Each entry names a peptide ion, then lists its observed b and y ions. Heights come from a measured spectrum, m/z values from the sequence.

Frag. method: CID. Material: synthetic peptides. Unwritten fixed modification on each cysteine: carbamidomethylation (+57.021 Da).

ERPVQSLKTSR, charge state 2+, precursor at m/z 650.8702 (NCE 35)
262.1510 ; intensité 1 [y2] / 286.1510 ; intensité 14 [b2] / 346.2085 ; intensité 1 [y6(2+)] / 363.1987 ; intensité 3 [y3]
383.2037 ; intensité 1 [b3] / 459.7720 ; intensité 1 [y8(2+)] / 469.7745 ; intensité 1 [b8(2+)] / 482.2722 ; intensité 2 [b4]
491.2936 ; intensité 3 [y4] / 508.2984 ; intensité 10 [y9(2+)] / 520.2984 ; intensité 1 [b9(2+)] / 586.3489 ; intensité 100 [y10(2+)]
604.3777 ; intensité 2 [y5] / 610.3307 ; intensité 4 [b5] / 691.4097 ; intensité 4 [y6] / 697.3628 ; intensité 1 [b6]
810.4468 ; intensité 6 [b7] / 819.4683 ; intensité 5 [y7] / 918.5367 ; intensité 2 [y8] / 938.5418 ; intensité 5 [b8]
1015.5895 ; intensité 65 [y9] / 1039.5895 ; intensité 1 [b9] / 1126.6215 ; intensité 4 [b10] / 1171.6906 ; intensité 1 [y10]

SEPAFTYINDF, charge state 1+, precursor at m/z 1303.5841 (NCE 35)
395.1561 ; intensité 1 [y3] / 508.2402 ; intensité 1 [y4] / 532.2402 ; intensité 1 [b5] / 633.2878 ; intensité 3 [b6]
671.3035 ; intensité 6 [y5] / 772.3512 ; intensité 9 [y6] / 796.3512 ; intensité 14 [b7] / 909.4352 ; intensité 28 [b8]
919.4196 ; intensité 9 [y7] / 990.4567 ; intensité 1 [y8] / 1023.4782 ; intensité 10 [b9] / 1087.5095 ; intensité 100 [y9]
1138.5051 ; intensité 28 [b10] / 1216.5521 ; intensité 1 [y10]

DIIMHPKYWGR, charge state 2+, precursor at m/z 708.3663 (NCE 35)
229.1183 ; intensité 8 [b2] / 232.1404 ; intensité 2 [y2] / 342.2024 ; intensité 18 [b3] / 354.1809 ; intensité 1 [b6(2+)]
355.1927 ; intensité 1 [y5(2+)] / 403.7190 ; intensité 3 [y6(2+)] / 418.2197 ; intensité 7 [y3] / 418.2284 ; intensité 7 [b7(2+)]
473.2428 ; intensité 14 [b4] / 537.7687 ; intensité 8 [y8(2+)] / 581.2831 ; intensité 15 [y4] / 592.7997 ; intensité 2 [b9(2+)]
610.3018 ; intensité 35 [b5] / 621.3104 ; intensité 2 [b10(2+)] / 650.8528 ; intensité 5 [y10(2+)] / 709.3780 ; intensité 1 [y5]
806.4308 ; intensité 100 [y6] / 835.4495 ; intensité 3 [b7] / 943.4897 ; intensité 27 [y7] / 998.5128 ; intensité 8 [b8]
1074.5302 ; intensité 8 [y8] / 1184.5922 ; intensité 1 [b9] / 1187.6143 ; intensité 1 [y9] / 1241.6135 ; intensité 1 [b10]

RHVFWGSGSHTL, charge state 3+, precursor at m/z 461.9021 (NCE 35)
132.1019 ; intensité 1 [y1] / 147.5873 ; intensité 1 [b2(2+)] / 197.1215 ; intensité 4 [b3(2+)] / 229.1239 ; intensité 1 [y4(2+)]
233.1496 ; intensité 7 [y2] / 270.6557 ; intensité 42 [b4(2+)] / 294.1673 ; intensité 14 [b2] / 301.1506 ; intensité 11 [y6(2+)]
329.6614 ; intensité 10 [y7(2+)] / 363.6954 ; intensité 88 [b5(2+)] / 370.2085 ; intensité 3 [y3] / 392.2061 ; intensité 88 [b6(2+)]
393.2357 ; intensité 59 [b3] / 422.7010 ; intensité 50 [y8(2+)] / 435.7221 ; intensité 20 [b7(2+)] / 457.2405 ; intensité 1 [y4]
464.2328 ; intensité 1 [b8(2+)] / 496.2352 ; intensité 23 [y9(2+)] / 507.7488 ; intensité 1 [b9(2+)] / 514.2620 ; intensité 27 [y5]
540.3041 ; intensité 100 [b4] / 545.7695 ; intensité 4 [y10(2+)] / 576.2783 ; intensité 8 [b10(2+)] / 601.2940 ; intensité 33 [y6]
614.2989 ; intensité 1 [y11(2+)] / 626.8021 ; intensité 6 [b11(2+)] / 658.3155 ; intensité 75 [y7] / 726.3834 ; intensité 14 [b5]
783.4049 ; intensité 6 [b6] / 844.3948 ; intensité 23 [y8] / 870.4370 ; intensité 1 [b7] / 927.4584 ; intensité 1 [b8]
991.4632 ; intensité 1 [y9] / 1014.4904 ; intensité 1 [b9] / 1090.5316 ; intensité 1 [y10]

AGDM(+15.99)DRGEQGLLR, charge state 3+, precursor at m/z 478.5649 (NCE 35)
175.1190 ; intensité 4 [y1] / 201.1472 ; intensité 2 [y3(2+)] / 244.0928 ; intensité 8 [b3] / 288.2030 ; intensité 7 [y2]
293.6872 ; intensité 4 [y5(2+)] / 331.6318 ; intensité 4 [b6(2+)] / 358.2085 ; intensité 100 [y6(2+)] / 360.1425 ; intensité 3 [b7(2+)]
386.7192 ; intensité 2 [y7(2+)] / 391.1282 ; intensité 7 [b4] / 401.2871 ; intensité 12 [y3] / 424.6638 ; intensité 26 [b8(2+)]
458.3085 ; intensité 47 [y4] / 464.7698 ; intensité 15 [y8(2+)] / 488.6931 ; intensité 12 [b9(2+)] / 506.1552 ; intensité 3 [b5]
517.2038 ; intensité 5 [b10(2+)] / 522.2833 ; intensité 35 [y9(2+)] / 573.7458 ; intensité 4 [b11(2+)] / 586.3671 ; intensité 24 [y5]
595.8010 ; intensité 34 [y10(2+)] / 630.2879 ; intensité 4 [b12(2+)] / 653.3145 ; intensité 39 [y11(2+)] / 662.2562 ; intensité 2 [b6]
681.8251 ; intensité 71 [y12(2+)] / 715.4097 ; intensité 60 [y6] / 719.2777 ; intensité 9 [b7] / 772.4312 ; intensité 4 [y7]
848.3203 ; intensité 4 [b8] / 976.3789 ; intensité 1 [b9] / 1033.4004 ; intensité 1 [b10] / 1146.4844 ; intensité 1 [b11]

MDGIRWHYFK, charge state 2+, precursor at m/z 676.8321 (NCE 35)
247.0747 ; intensité 1 [b2] / 287.1443 ; intensité 1 [b5(2+)] / 294.1812 ; intensité 12 [y2] / 304.0962 ; intensité 2 [b3]
380.1840 ; intensité 1 [b6(2+)] / 417.1802 ; intensité 1 [b4] / 448.7134 ; intensité 15 [b7(2+)] / 457.2445 ; intensité 15 [y3]
525.2876 ; intensité 1 [y7(2+)] / 530.2451 ; intensité 31 [b8(2+)] / 553.7983 ; intensité 100 [y8(2+)] / 573.2814 ; intensité 5 [b5]
594.3035 ; intensité 5 [y4] / 603.7793 ; intensité 39 [b9(2+)] / 611.3118 ; intensité 6 [y9(2+)] / 759.3607 ; intensité 5 [b6]
780.3828 ; intensité 6 [y5] / 896.4196 ; intensité 25 [b7] / 936.4839 ; intensité 3 [y6] / 1049.5680 ; intensité 1 [y7]
1059.4829 ; intensité 29 [b8] / 1106.5894 ; intensité 1 [y8] / 1206.5513 ; intensité 13 [b9] / 1221.6163 ; intensité 1 [y9]

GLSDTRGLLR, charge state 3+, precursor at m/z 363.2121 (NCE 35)
171.1128 ; intensité 10 [b2] / 175.1190 ; intensité 5 [y1] / 201.1472 ; intensité 4 [y3(2+)] / 258.1448 ; intensité 2 [b3]
288.2030 ; intensité 3 [y2] / 344.1747 ; intensité 7 [b7(2+)] / 358.2323 ; intensité 15 [y6(2+)] / 373.1718 ; intensité 2 [b4]
401.2871 ; intensité 3 [y3] / 415.7458 ; intensité 6 [y7(2+)] / 457.2587 ; intensité 1 [b9(2+)] / 458.3085 ; intensité 3 [y4]
459.2618 ; intensité 100 [y8(2+)] / 474.2195 ; intensité 1 [b5] / 515.8038 ; intensité 3 [y9(2+)] / 614.4097 ; intensité 1 [y5]
630.3206 ; intensité 1 [b6] / 800.4261 ; intensité 1 [b8]

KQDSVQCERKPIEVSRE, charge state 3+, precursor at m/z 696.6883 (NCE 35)
196.1004 ; intensité 1 [y3(2+)] / 230.1135 ; intensité 1 [b4(2+)] / 257.1608 ; intensité 2 [b2] / 304.1616 ; intensité 1 [y2]
310.1559 ; intensité 1 [y5(2+)] / 372.1878 ; intensité 4 [b3] / 391.1936 ; intensité 1 [y3] / 415.2243 ; intensité 2 [y7(2+)]
459.2198 ; intensité 1 [b4] / 479.2718 ; intensité 2 [y8(2+)] / 488.2137 ; intensité 2 [b8(2+)] / 490.2620 ; intensité 8 [y4]
557.3224 ; intensité 17 [y9(2+)] / 558.2882 ; intensité 6 [b5] / 566.2642 ; intensité 6 [b9(2+)] / 619.3046 ; intensité 5 [y5]
621.8437 ; intensité 7 [y10(2+)] / 630.3117 ; intensité 10 [b10(2+)] / 678.8381 ; intensité 19 [b11(2+)] / 686.3468 ; intensité 3 [b6]
701.8590 ; intensité 2 [y11(2+)] / 732.3887 ; intensité 2 [y6] / 735.3801 ; intensité 3 [b12(2+)] / 765.8883 ; intensité 17 [y12(2+)]
799.9014 ; intensité 6 [b13(2+)] / 815.4225 ; intensité 11 [y13(2+)] / 829.4414 ; intensité 15 [y7] / 846.3774 ; intensité 2 [b7]
858.9385 ; intensité 74 [y14(2+)] / 916.4520 ; intensité 100 [y15(2+)] / 957.5364 ; intensité 4 [y8] / 971.0022 ; intensité 19 [b16(2+)]
975.4200 ; intensité 2 [b8] / 980.4813 ; intensité 100 [y16(2+)] / 1113.6375 ; intensité 1 [y9] / 1131.5211 ; intensité 2 [b9]
1242.6801 ; intensité 1 [y10] / 1259.6161 ; intensité 1 [b10]

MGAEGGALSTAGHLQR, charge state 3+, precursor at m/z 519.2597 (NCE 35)
175.1190 ; intensité 1 [y1] / 189.0692 ; intensité 4 [b2] / 208.6344 ; intensité 1 [y3(2+)] / 260.1064 ; intensité 7 [b3]
277.1639 ; intensité 1 [y4(2+)] / 303.1775 ; intensité 1 [y2] / 305.6746 ; intensité 1 [y5(2+)] / 341.1932 ; intensité 1 [y6(2+)]
389.1489 ; intensité 7 [b4] / 391.7170 ; intensité 1 [y7(2+)] / 416.2616 ; intensité 1 [y3] / 435.2330 ; intensité 3 [y8(2+)]
446.1704 ; intensité 1 [b5] / 491.7751 ; intensité 5 [y9(2+)] / 503.1919 ; intensité 8 [b6] / 527.2936 ; intensité 1 [y10(2+)]
553.3205 ; intensité 1 [y4] / 555.8044 ; intensité 13 [y11(2+)] / 570.7587 ; intensité 1 [b13(2+)] / 574.2289 ; intensité 1 [b7]
584.3151 ; intensité 34 [y12(2+)] / 610.3420 ; intensité 3 [y5] / 627.3008 ; intensité 1 [b14(2+)] / 648.8364 ; intensité 32 [y13(2+)]
681.3791 ; intensité 2 [y6] / 684.3549 ; intensité 30 [y14(2+)] / 687.3130 ; intensité 1 [b8] / 691.3301 ; intensité 1 [b15(2+)]
712.8657 ; intensité 100 [y15(2+)] / 774.3451 ; intensité 1 [b9] / 782.4268 ; intensité 1 [y7] / 869.4588 ; intensité 2 [y8]
875.3928 ; intensité 1 [b10] / 946.4299 ; intensité 1 [b11] / 982.5428 ; intensité 1 [y9] / 1003.4513 ; intensité 1 [b12]
1053.5800 ; intensité 1 [y10] / 1110.6014 ; intensité 1 [y11] / 1167.6229 ; intensité 1 [y12]

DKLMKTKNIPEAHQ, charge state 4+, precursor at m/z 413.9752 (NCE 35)
122.5682 ; intensité 1 [b2(2+)] / 142.5713 ; intensité 1 [y2(2+)] / 147.0764 ; intensité 16 [y1] / 178.0899 ; intensité 1 [y3(2+)]
179.1103 ; intensité 1 [b3(2+)] / 206.1211 ; intensité 2 [b5(3+)] / 239.8036 ; intensité 1 [b6(3+)] / 242.6112 ; intensité 1 [y4(2+)]
244.1292 ; intensité 9 [b2] / 244.6305 ; intensité 9 [b4(2+)] / 282.5020 ; intensité 9 [b7(3+)] / 284.1353 ; intensité 7 [y2]
291.1375 ; intensité 4 [y5(2+)] / 308.6780 ; intensité 3 [b5(2+)] / 320.5163 ; intensité 8 [b8(3+)] / 355.1725 ; intensité 32 [y3]
357.2133 ; intensité 12 [b3] / 358.2110 ; intensité 44 [b9(3+)] / 389.2156 ; intensité 2 [y10(3+)] / 404.7010 ; intensité 5 [y7(2+)]
423.2493 ; intensité 8 [b7(2+)] / 433.5761 ; intensité 24 [b11(3+)] / 457.2551 ; intensité 8 [b12(3+)] / 480.2708 ; intensité 26 [b8(2+)]
484.2150 ; intensité 45 [y4] / 488.2537 ; intensité 40 [b4] / 513.2888 ; intensité 8 [y13(3+)] / 519.2723 ; intensité 29 [y9(2+)]
536.8128 ; intensité 71 [b9(2+)] / 581.2678 ; intensité 100 [y5] / 583.3198 ; intensité 13 [y10(2+)] / 585.3392 ; intensité 10 [b10(2+)]
616.3487 ; intensité 10 [b5] / 648.8401 ; intensité 1 [y11(2+)] / 649.8605 ; intensité 2 [b11(2+)] / 685.3790 ; intensité 14 [b12(2+)]
694.3519 ; intensité 1 [y6] / 705.3821 ; intensité 1 [y12(2+)] / 717.3964 ; intensité 4 [b6] / 769.4296 ; intensité 1 [y13(2+)]
808.3948 ; intensité 1 [y7] / 845.4913 ; intensité 1 [b7] / 936.4897 ; intensité 1 [y8] / 959.5342 ; intensité 1 [b8]
1037.5375 ; intensité 1 [y9] / 1072.6183 ; intensité 1 [b9]

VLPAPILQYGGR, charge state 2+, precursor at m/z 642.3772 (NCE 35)
213.1598 ; intensité 1 [b2] / 232.1404 ; intensité 1 [y2] / 289.1619 ; intensité 1 [y3] / 310.2125 ; intensité 1 [b3]
347.1876 ; intensité 1 [y6(2+)] / 381.2496 ; intensité 2 [b4] / 403.7296 ; intensité 1 [y7(2+)] / 452.2252 ; intensité 5 [y4]
452.2560 ; intensité 5 [y8(2+)] / 478.3024 ; intensité 1 [b5] / 536.3009 ; intensité 100 [y10(2+)] / 580.2838 ; intensité 1 [y5]
591.3865 ; intensité 1 [b6] / 592.8430 ; intensité 1 [y11(2+)] / 693.3679 ; intensité 1 [y6] / 704.4705 ; intensité 1 [b7]
806.4519 ; intensité 1 [y7] / 832.5291 ; intensité 1 [b8] / 903.5047 ; intensité 8 [y8] / 974.5418 ; intensité 1 [y9]
995.5924 ; intensité 1 [b9] / 1052.6139 ; intensité 1 [b10] / 1071.5946 ; intensité 7 [y10] / 1109.6354 ; intensité 1 [b11]

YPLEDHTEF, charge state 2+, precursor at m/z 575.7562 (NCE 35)
166.0863 ; intensité 2 [y1] / 261.1234 ; intensité 9 [b2] / 267.1214 ; intensité 1 [y4(2+)] / 295.1288 ; intensité 2 [y2]
374.2074 ; intensité 4 [b3] / 378.1716 ; intensité 2 [b6(2+)] / 389.1561 ; intensité 1 [y6(2+)] / 396.1765 ; intensité 3 [y3]
428.6954 ; intensité 9 [b7(2+)] / 445.6982 ; intensité 6 [y7(2+)] / 493.2167 ; intensité 100 [b8(2+)] / 494.2245 ; intensité 50 [y8(2+)]
503.2500 ; intensité 5 [b4] / 533.2354 ; intensité 3 [y4] / 618.2770 ; intensité 3 [b5] / 648.2624 ; intensité 6 [y5]
755.3359 ; intensité 13 [b6] / 777.3050 ; intensité 10 [y6] / 856.3835 ; intensité 12 [b7] / 890.3890 ; intensité 23 [y7]
985.4261 ; intensité 9 [b8] / 987.4418 ; intensité 9 [y8]

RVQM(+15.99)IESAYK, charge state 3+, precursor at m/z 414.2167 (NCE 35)
147.1128 ; intensité 7 [y1] / 191.1103 ; intensité 1 [y3(2+)] / 192.6213 ; intensité 4 [b3(2+)] / 234.6263 ; intensité 6 [y4(2+)]
256.1768 ; intensité 10 [b2] / 266.1390 ; intensité 52 [b4(2+)] / 299.1476 ; intensité 5 [y5(2+)] / 310.1761 ; intensité 9 [y2]
322.6811 ; intensité 36 [b5(2+)] / 355.6896 ; intensité 11 [y6(2+)] / 381.2133 ; intensité 22 [y3] / 384.2354 ; intensité 33 [b3]
429.2073 ; intensité 10 [y7(2+)] / 430.7184 ; intensité 11 [b7(2+)] / 466.2369 ; intensité 5 [b8(2+)] / 468.2453 ; intensité 100 [y4]
493.2366 ; intensité 4 [y8(2+)] / 531.2708 ; intensité 65 [b4] / 547.7686 ; intensité 11 [b9(2+)] / 597.2878 ; intensité 69 [y5]
644.3549 ; intensité 25 [b5] / 710.3719 ; intensité 11 [y6] / 773.3975 ; intensité 2 [b6] / 857.4073 ; intensité 3 [y7]
860.4294 ; intensité 1 [b7] / 931.4666 ; intensité 1 [b8]